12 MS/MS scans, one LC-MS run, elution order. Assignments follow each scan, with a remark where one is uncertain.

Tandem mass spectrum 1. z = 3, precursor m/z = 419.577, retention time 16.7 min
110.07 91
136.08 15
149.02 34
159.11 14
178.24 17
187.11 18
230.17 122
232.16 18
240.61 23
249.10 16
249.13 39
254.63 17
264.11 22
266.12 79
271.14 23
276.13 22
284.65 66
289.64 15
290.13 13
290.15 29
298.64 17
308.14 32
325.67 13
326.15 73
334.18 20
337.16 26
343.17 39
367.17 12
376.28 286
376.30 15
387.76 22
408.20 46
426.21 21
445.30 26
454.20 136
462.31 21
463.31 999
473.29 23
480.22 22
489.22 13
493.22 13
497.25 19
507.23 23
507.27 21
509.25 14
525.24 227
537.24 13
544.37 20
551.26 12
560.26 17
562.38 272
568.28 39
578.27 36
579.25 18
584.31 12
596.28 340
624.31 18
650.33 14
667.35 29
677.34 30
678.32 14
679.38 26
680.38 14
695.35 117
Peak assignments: 376.28 y1+, 463.31 y2+, 232.16 y2++, 562.38 y3+, 326.15 b3+, 454.20 b4+, 525.24 b5+, 596.28 b6+, 298.64 b6++, 695.35 b7+, 445.30 y2-H2O+, 544.37 y3-H2O+, 308.14 b3-H2O+, 507.23 b5-H2O+, 578.27 b6-H2O+, 579.25 b6-NH3+, 289.64 b6-H2O++, 677.34 b7-H2O+, 678.32 b7-NH3+, 426.21 a4+, 497.25 a5+, 568.28 a6+, 667.35 a7+, 159.11 int. VS-CO, 187.11 int. VS, 266.12 int. HQ, 271.14 int. QAA, 337.16 int. HQA, 367.17 int. THQ, 408.20 int. HQAA, 110.07 immonium H, 230.17 whole tag
Peptide: STHQAAVVSK[+229.1629]
Chance of being right: 99%
Mods: a TMT 6/10/11-plex tag on K10 | Matched intensity: 83% | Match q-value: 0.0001 | Measured neutral mass: 1255.709 Da

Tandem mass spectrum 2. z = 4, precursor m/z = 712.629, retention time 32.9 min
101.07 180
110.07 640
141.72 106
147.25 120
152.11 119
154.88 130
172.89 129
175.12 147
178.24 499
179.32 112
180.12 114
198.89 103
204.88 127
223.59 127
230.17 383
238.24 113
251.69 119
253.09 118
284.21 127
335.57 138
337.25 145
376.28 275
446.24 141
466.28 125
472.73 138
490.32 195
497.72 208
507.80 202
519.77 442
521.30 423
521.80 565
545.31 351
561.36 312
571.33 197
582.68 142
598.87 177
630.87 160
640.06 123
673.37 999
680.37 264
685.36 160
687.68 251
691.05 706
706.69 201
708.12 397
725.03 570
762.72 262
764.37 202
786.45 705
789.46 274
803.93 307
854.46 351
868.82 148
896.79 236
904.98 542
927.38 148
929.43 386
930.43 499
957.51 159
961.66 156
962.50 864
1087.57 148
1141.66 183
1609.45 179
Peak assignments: 376.28 y1+, 490.32 y2+, 561.36 y3+, 789.46 y5+, 803.93 y10++, 854.46 y11++, 904.98 y12++, 962.50 y13++, 687.68 y14+++, 1087.57 y15++, 446.24 b2+, 545.31 b3+, 673.37 b4+, 786.45 b5+, 519.77 b7++, 725.03 b15+++, 762.72 b16+++, 708.12 prec-NH3++++, 253.09 int. HD, 101.07 immonium Q, 110.07 immonium H, 230.17 whole tag
Peptide: [+229.1629]-DTVQIHDTTGK[+229.1629]DC[+57.0215]QDIANK[+229.1629] selected as M+1
Chance of being right: 99%
Mods: a TMT 6/10/11-plex tag on the N-terminus, a TMT 6/10/11-plex tag on K11, carbamidomethylation on C13 and a TMT 6/10/11-plex tag on K19 | Matched intensity: 50% | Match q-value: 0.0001 | Measured neutral mass: 2846.487 Da (M+1 peak)

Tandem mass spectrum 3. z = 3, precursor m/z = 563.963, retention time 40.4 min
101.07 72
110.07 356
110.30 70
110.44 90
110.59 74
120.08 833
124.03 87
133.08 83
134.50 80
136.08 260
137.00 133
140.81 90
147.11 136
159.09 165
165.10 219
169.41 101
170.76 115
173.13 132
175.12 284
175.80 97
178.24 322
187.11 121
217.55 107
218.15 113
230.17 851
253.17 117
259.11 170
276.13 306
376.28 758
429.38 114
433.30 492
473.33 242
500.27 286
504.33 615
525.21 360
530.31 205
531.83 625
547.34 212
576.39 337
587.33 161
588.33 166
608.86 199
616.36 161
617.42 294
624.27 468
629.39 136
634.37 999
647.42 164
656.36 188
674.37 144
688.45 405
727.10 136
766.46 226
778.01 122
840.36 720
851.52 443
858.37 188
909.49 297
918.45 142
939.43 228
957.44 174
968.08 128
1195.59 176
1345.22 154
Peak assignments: 376.28 y1+, 433.30 y2+, 547.34 y3+, 634.37 y4+, 525.21 b5+, 624.27 b6+, 858.37 b8+, 957.44 b9+, 530.31 y3-NH3+, 616.36 y4-H2O+, 840.36 b8-H2O+, 939.43 b9-H2O+, 101.07 immonium Q, 110.07 immonium H, 120.08 immonium F, 230.17 whole tag
Peptide: DHSGQVFSVVSNGK[+229.1629]
Chance of being right: 99%
Mods: a TMT 6/10/11-plex tag on K14 | Matched intensity: 43% | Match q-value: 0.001 | Measured neutral mass: 1688.867 Da

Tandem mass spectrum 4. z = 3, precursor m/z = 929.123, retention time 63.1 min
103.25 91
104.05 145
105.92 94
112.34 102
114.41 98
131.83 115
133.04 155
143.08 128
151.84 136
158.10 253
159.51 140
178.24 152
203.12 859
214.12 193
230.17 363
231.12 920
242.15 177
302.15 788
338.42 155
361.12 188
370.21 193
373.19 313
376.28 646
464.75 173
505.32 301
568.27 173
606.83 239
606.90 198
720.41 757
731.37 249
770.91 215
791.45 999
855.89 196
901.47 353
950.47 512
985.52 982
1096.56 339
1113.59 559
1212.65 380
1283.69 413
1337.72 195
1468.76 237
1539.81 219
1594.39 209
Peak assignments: 376.28 y1+, 505.32 y2+, 720.41 y4+, 791.45 y5+, 464.75 y6++, 985.52 y7+, 1113.59 y8+, 1212.65 y9+, 606.83 y9++, 1283.69 y10+, 1468.76 y12+, 1539.81 y13+, 950.47 y16++, 231.12 b2+, 302.15 b3+, 373.19 b4+, 1096.56 y8-NH3+, 203.12 a2+, 143.08 int. AA, 214.12 int. AAA, 242.15 int. VAA, 361.12 int. C[+57.0215]EA, 370.21 int. AAVQ, 104.05 immonium M, 133.04 immonium C(cam), 230.17 whole tag
Peptide: MVAAATNNLC[+57.0215]EAANAAVQGHASQEK[+229.1629]
Chance of being right: 99%
Mods: carbamidomethylation on C10 and a TMT 6/10/11-plex tag on K25 | Matched intensity: 78% | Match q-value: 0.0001 | Measured neutral mass: 2784.347 Da

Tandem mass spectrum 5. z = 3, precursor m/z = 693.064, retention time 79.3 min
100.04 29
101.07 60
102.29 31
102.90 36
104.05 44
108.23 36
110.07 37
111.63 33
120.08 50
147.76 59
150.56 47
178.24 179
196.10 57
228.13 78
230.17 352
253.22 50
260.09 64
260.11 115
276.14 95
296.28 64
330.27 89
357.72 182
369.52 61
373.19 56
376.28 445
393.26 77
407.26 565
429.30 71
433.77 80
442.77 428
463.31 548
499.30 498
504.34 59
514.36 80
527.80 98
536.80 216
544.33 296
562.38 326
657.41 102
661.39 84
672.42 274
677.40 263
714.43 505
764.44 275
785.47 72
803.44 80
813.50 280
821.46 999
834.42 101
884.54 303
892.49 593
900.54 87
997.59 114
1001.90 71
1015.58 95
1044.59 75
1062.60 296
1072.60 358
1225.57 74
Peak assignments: 376.28 y1+, 463.31 y2+, 562.38 y3+, 677.40 y4+, 764.44 y5+, 821.46 y6+, 892.49 y7+, 1062.60 y9+, 429.30 b2+, 544.33 b3+, 657.41 b4+, 714.43 b5+, 357.72 b5++, 813.50 b6+, 407.26 b6++, 884.54 b7+, 442.77 b7++, 1015.58 b8+, 1072.60 b9+, 536.80 b9++, 803.44 y6-H2O+, 1044.59 y9-H2O+, 433.77 b7-H2O++, 527.80 b9-H2O++, 330.27 a1+, 228.13 int. GVA, 260.09 int. GSD, 260.11 int. AMG, 373.19 int. AMGI, 104.05 immonium M, 230.17 whole tag
Peptide: K[+229.1629]ADIGVAMGIAGSDVSK[+229.1629]
Chance of being right: 90%
Also possible: [+229.1629]-KADIGVAMGIAGSDVSK[+229.1629] - 10%
The fragments leave the site open.
Mods: a TMT 6/10/11-plex tag on K1 and a TMT 6/10/11-plex tag on K17 | Matched intensity: 77% | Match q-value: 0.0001 | Measured neutral mass: 2076.170 Da

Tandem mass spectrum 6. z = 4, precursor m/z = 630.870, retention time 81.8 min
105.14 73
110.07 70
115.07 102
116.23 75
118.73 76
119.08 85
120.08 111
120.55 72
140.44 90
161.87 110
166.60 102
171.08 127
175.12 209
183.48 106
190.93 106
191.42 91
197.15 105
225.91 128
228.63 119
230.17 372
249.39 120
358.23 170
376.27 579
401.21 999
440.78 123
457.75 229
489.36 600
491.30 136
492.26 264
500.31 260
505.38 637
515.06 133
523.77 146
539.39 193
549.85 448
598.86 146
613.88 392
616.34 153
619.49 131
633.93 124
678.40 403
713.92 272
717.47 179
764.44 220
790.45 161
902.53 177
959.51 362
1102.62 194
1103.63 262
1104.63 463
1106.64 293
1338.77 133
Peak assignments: 376.27 y1+, 489.36 y2+, 717.47 y4+, 500.31 b5++, 549.85 b6++, 613.88 b7++, 678.40 b8++, 713.92 b9++, 764.44 b10++, 959.51 b14++, 491.30 b5-H2O++, 1338.77 b8-NH3+, 230.17 whole tag
Peptide: [+229.1629]-VK[+229.1629]EPSVQEATSTSDILK[+229.1629] selected as M+1
Chance of being right: 99%
Mods: a TMT 6/10/11-plex tag on the N-terminus, a TMT 6/10/11-plex tag on K2 and a TMT 6/10/11-plex tag on K17 | Matched intensity: 38% | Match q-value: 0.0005 | Measured neutral mass: 2519.451 Da (M+1 peak)

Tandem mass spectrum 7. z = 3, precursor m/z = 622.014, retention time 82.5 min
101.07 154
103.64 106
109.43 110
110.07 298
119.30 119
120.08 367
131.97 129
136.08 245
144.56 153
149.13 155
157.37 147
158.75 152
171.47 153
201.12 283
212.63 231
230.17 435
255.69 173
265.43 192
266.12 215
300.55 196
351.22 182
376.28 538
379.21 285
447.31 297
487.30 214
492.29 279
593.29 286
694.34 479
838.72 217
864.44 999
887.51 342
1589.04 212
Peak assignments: 593.29 y5+, 694.34 y6+, 864.44 y8+, 266.12 b3+, 379.21 b4+, 492.29 b5+, 887.51 b9+, 101.07 a2+, 351.22 a4+, 110.07 immonium H
Peptide: AGHIIPLQGLGLTTTESR
Chance of being right: 90%
Mods: none | Matched intensity: 42% | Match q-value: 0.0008 | Measured neutral mass: 1863.020 Da

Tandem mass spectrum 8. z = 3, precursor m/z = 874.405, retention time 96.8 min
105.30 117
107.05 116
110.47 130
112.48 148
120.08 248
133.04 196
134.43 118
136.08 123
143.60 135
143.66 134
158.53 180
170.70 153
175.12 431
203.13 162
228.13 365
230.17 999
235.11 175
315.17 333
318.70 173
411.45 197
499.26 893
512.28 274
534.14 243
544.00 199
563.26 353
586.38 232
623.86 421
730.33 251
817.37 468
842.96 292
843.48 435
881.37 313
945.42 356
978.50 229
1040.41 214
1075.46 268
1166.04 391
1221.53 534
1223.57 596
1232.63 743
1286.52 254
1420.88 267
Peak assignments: 175.12 y1+, 563.26 y5+, 881.37 y8+, 228.13 b2+, 315.17 b3+, 586.38 int. DK[+229.1629]I, 120.08 immonium F, 133.04 immonium C(cam), 230.17 whole tag
Peptide: INSC[+57.0215]EFDK[+229.1629]IFEQSC[+57.0215]AP[+15.9949]GSMR
Chance of being right: 40%
Also possible: INSC[+57.0215]EFDK[+229.1629]IFEQSC[+57.0215]APGSM[+15.9949]R - 30%
The fragments leave the site open.
Measured neutral mass: 2620.193 Da

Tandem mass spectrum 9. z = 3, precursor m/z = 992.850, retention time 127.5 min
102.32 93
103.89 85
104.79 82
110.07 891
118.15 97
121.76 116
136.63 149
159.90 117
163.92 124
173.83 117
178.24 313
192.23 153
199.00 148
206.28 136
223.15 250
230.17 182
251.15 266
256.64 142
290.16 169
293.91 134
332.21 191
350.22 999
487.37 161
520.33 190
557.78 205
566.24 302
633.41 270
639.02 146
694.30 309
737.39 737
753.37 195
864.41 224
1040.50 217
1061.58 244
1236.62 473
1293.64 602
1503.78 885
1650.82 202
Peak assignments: 737.39 y6+, 1040.50 y9+, 1236.62 y11+, 1293.64 y12+, 1503.78 y14+, 350.22 b3+, 520.33 b5+, 633.41 b6+, 1061.58 b10+, 332.21 b3-H2O+, 223.15 int. HL-CO, 251.15 int. HL, 566.24 int. PAMEH, 694.30 int. PAMEHQ, 110.07 immonium H
Peptide: LVHLGLPAMEHQFPLGPVTSDTQGLYR
Chance of being right: 90%
Mods: none | Matched intensity: 66% | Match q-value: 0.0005 | Measured neutral mass: 2975.528 Da

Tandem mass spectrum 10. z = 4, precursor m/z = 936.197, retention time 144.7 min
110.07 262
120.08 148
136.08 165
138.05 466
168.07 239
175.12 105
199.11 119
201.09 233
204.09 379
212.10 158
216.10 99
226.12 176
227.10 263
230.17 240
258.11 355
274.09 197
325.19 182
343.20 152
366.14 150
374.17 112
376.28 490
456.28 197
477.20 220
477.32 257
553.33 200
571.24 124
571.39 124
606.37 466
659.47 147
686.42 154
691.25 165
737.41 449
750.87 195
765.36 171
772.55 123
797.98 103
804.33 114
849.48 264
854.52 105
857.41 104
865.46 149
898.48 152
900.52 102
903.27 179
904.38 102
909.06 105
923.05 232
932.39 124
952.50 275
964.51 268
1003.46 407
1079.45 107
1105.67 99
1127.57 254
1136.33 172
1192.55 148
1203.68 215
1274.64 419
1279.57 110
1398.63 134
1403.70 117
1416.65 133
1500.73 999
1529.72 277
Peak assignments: 376.28 y1+, 477.32 y2+, 606.37 y3+, 737.41 y4+, 865.46 y5+, 952.50 y6+, 691.25 b6+, 804.33 b7+, 932.39 b8+, 1079.45 b9+, 1192.55 b10+, 1279.57 b11+, 1416.65 b12+, 1529.72 b13+, 765.36 b13++, 857.41 b15++, 1003.46 b17++, 1398.63 b12-H2O+, 477.20 int. PSYE, 571.24 int. PQETD, 110.07 immonium H, 120.08 immonium F, 136.08 immonium Y, 230.17 whole tag
Peptide: SGYDHMLQFLSHIPSYEPQETDTLSQMETK[+229.1629]
Chance of being right: 99%
Mods: a TMT 6/10/11-plex tag on K30 | Matched intensity: 38% | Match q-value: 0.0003 | Measured neutral mass: 3740.759 Da

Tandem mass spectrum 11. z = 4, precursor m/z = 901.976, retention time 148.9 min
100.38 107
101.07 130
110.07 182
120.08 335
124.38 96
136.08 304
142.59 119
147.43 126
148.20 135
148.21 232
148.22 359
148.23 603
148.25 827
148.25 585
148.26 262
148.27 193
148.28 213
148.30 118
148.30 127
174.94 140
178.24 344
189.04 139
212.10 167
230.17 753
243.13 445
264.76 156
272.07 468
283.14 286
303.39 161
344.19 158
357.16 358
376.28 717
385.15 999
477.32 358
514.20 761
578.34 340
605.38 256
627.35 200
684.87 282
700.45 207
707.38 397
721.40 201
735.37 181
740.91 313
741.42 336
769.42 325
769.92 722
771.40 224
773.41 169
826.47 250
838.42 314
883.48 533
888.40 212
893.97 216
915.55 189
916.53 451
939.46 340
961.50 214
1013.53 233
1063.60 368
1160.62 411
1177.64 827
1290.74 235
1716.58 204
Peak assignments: 376.28 y1+, 578.34 y3+, 707.38 y4+, 838.42 y5+, 939.46 y6+, 771.40 b4+, 627.35 b8++, 684.87 b9++, 741.42 b10++, 769.92 b11++, 826.47 b12++, 883.48 b13++, 283.14 int. NPA, 101.07 immonium Q, 110.07 immonium H, 120.08 immonium F, 230.17 whole tag
Peptide: [+229.1629]-FQEHLQLQN[+0.9840]LGINPANIGFSTLTMESDK[+229.1629]
Chance of being right: 50%
Also possible: [+229.1629]-FQEHLQ[+0.9840]LQNLGINPANIGFSTLTMESDK[+229.1629] - 15%; [+229.1629]-FQEHLQLQNLGIN[+0.9840]PANIGFSTLTMESDK[+229.1629] - 15%
The fragments leave the site open.
Measured neutral mass: 3603.875 Da

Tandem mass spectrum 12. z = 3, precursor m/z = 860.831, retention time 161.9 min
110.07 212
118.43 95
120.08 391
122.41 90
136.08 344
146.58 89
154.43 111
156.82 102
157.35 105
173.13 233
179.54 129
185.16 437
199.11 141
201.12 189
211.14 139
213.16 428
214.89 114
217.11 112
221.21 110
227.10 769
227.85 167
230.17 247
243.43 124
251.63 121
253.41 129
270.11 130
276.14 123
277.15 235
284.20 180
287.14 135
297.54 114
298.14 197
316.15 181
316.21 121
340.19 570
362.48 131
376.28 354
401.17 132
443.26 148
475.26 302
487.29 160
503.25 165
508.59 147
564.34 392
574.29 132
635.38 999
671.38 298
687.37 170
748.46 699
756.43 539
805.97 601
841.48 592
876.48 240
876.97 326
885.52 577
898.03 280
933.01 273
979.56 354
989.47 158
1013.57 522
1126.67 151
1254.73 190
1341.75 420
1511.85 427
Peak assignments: 376.28 y1+, 564.34 y3+, 635.38 y4+, 748.46 y5+, 885.52 y6+, 443.26 y6++, 1013.57 y7+, 1341.75 y11+, 671.38 y11++, 1511.85 y13+, 756.43 y13++, 805.97 y14++, 841.48 y15++, 898.03 y16++, 979.56 y17++, 213.16 b2+, 284.20 b3+, 185.16 a2+, 173.13 int. IS-CO, 199.11 int. PE-CO, 201.12 int. IS, 227.10 int. PE, 277.15 int. LY, 298.14 int. APE, 340.19 int. PEL, 503.25 int. PELY, 687.37 int. PELYIA, 110.07 immonium H, 136.08 immonium Y, 230.17 whole tag
Peptide: IVAPELYIAVGISGAIQHLAGMK[+229.1629]
Chance of being right: 99%
Mods: a TMT 6/10/11-plex tag on K23 | Matched intensity: 69% | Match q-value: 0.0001 | Measured neutral mass: 2579.471 Da

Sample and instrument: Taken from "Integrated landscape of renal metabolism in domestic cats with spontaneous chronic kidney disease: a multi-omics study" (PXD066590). organism=Felis catus. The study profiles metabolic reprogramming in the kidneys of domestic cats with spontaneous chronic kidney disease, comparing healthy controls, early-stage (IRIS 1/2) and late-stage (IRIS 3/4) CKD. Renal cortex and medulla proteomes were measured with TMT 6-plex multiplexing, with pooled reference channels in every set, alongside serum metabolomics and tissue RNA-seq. Recorded for this sample: material: kidney medulla. Protease for the digest: trypsin. Spectrometer: Orbitrap Fusion Lumos.